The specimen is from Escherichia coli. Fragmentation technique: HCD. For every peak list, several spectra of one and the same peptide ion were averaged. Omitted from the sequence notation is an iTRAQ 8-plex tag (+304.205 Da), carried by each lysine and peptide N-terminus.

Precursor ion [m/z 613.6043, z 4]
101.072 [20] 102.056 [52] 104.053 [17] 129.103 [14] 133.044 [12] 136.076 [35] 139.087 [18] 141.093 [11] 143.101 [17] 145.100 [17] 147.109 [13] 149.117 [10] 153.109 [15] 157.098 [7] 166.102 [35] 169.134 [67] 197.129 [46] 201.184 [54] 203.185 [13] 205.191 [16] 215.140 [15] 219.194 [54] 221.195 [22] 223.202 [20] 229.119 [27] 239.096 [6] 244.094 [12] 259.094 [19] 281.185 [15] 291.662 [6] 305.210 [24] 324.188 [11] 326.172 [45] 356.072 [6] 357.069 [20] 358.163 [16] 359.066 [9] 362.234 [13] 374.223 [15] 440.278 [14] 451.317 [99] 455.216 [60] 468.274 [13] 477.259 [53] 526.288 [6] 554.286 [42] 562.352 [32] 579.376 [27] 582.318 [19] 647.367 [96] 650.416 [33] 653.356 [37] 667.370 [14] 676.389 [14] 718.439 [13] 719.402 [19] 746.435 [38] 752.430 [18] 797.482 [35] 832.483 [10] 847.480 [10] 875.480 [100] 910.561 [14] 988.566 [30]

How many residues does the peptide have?
17 residues long.

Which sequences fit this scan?
  GDLGVEIPVEEVIFAQK (near certain, 99%)

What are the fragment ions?
101.072 is imm(Q); 102.056 is imm(E); 305.210 is whole tag; 326.172 is internal PVE; 358.163 is internal VEE; 362.234 is b1; 451.317 is y1; 455.216 is internal PVEE; 477.259 is b2; 554.286 is internal PVEEV; 562.352 is a3; 579.376 is y2; 647.367 is b4; 650.416 is y3; 667.370 is internal PVEEVI; 718.439 is a5; 746.435 is b5; 797.482 is y4; 847.480 is a6; 875.480 is b6; 910.561 is y5; 988.566 is b7

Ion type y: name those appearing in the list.
y1, y2, y3, y4 and y5.